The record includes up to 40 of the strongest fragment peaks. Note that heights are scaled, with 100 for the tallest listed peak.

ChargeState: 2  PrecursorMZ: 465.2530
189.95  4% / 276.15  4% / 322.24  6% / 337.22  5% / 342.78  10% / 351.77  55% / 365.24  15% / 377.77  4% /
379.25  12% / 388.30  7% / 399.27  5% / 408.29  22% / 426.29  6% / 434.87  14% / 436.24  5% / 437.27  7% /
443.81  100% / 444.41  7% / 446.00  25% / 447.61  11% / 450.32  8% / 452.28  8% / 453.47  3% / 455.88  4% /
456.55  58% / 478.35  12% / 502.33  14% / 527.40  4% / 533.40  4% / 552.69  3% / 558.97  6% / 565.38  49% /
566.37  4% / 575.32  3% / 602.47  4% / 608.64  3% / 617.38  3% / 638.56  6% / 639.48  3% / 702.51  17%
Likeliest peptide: (carb)-ALHSVGFR
Probability: 85%
Other candidates: other (15%)
Mods: carbamylation on the N-terminus | Molecular formula: C41H64N14O11 | Precursor error: +3.8 ppm | Bond coverage: 6 of 7 | Protein match: Small ribosomal subunit protein uS11 (rpsK, A0A1E7YR44) | Species: Acidithiobacillus caldus | Measured neutral mass: 928.491 Da | Order not shown by the fragments: F7-R8
Peak assignments: [(456.55, "prec-H2O++"), (351.77, "y6++"), (565.38, "y5"), (408.29, "y7++"), (702.51, "y6"), (365.24, "b3"), (478.35, "y4"), (379.25, "y3"), (342.78, "y6-H2O++"), (452.28, "b4"), (322.24, "y2"), (337.22, "a3"), (533.40, "b5-H2O"), (566.37, "y5 13C"), (453.47, "b4 13C")]

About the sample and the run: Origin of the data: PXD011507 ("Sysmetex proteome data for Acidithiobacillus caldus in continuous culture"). Origin (species): Acidithiobacillus caldus. Sample conditions: strain: DSM 8584; genome: GCF_000175575.2; setting: axenic continuous culture, 38 °C; medium: Mackintosh basal salt medium with 5 mM potassium tetrathionate, pH 2.0. Enzyme: trypsin. Mass spectrometer: LTQ Orbitrap Elite. Fragmentation method: CID. Fragment tolerance: 0.5 m/z.